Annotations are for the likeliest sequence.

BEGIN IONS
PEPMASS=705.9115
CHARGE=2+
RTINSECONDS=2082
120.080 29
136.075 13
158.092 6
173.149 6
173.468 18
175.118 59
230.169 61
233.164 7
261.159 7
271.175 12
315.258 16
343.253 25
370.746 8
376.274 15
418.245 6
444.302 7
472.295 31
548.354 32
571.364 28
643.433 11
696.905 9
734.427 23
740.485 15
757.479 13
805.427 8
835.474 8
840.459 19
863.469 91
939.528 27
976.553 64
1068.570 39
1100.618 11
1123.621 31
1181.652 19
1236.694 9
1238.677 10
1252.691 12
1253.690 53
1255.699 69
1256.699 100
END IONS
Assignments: 175.118 y1 +R; 548.354 y4 +LFL; 840.459 y6 +YE; 939.528 y7 +V; 1068.570 y8 +E; 343.253 b1 +[TMT6plex]-L; 472.295 b2 +E; 571.364 b3 +V; 734.427 b4 +Y; 863.469 b5 +E; 976.553 b6 +L; 1123.621 b7 +F; 1236.694 b8 +L; 158.092 y1-NH3; 271.175 y2-NH3; 418.245 y3-NH3; 315.258 a1; 444.302 a2; 835.474 a5; 696.905 precursor-H2O²⁺; 233.164 internal LF-CO; 261.159 internal LF; 120.080 imm F; 136.075 imm Y; 230.169 tag ion
Peptide call: [TMT6plex]-LEVYELFLR (confidence 99%)
PTMs: a TMT 6/10/11-plex tag on the N-terminus | Chemical formula: C65[13C]4H108N13[15N]O17 | Explained intensity: 64% | Protein: MMS19 nucleotide excision repair protein (CTHT_0009200, G0S092) | Residues the ladder does not order: none

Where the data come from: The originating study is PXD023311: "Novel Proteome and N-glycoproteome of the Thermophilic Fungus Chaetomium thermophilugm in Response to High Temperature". This one is from Thermochaetoides thermophila. The protease used was trypsin. Recorded with HCD fragmentation (instrument: Q Exactive Plus).